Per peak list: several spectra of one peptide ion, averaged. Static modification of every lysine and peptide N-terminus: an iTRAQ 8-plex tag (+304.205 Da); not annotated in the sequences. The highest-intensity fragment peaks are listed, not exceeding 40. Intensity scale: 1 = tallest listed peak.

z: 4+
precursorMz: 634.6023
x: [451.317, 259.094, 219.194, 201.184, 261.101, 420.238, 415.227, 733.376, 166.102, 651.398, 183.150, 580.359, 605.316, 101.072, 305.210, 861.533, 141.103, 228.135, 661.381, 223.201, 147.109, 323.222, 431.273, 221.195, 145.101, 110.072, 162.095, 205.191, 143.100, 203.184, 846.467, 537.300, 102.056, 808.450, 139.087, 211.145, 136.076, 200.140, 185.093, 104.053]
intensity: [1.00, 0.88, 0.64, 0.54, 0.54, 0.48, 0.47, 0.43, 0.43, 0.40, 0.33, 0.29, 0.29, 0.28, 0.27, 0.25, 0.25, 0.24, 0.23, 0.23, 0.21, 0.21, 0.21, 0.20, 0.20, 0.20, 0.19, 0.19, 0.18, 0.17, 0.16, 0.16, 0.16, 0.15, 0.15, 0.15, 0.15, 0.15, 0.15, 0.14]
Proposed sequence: DGQQLNLDNIGTTPLAEK
ID confidence: high, 90%
Modifications: only the fixed ones | Explained intensity: 35% | Cleavages seen: 8 of 17 | Source protein: Uncharacterized protein YjjA (yjjA, P18390) | Taxon: Escherichia coli
Peak labels: 101.07 [imm Q], 102.06 [imm E], 305.21 [tag ion], 420.24 [b1], 431.27 [y5 2+], 451.32 [y1], 580.36 [y2], 605.32 [b3], 651.40 [y3], 733.38 [b4], 846.47 [b5], 861.53 [y5]

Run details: The biological material was derived from Escherichia coli. Ions fragmented via HCD.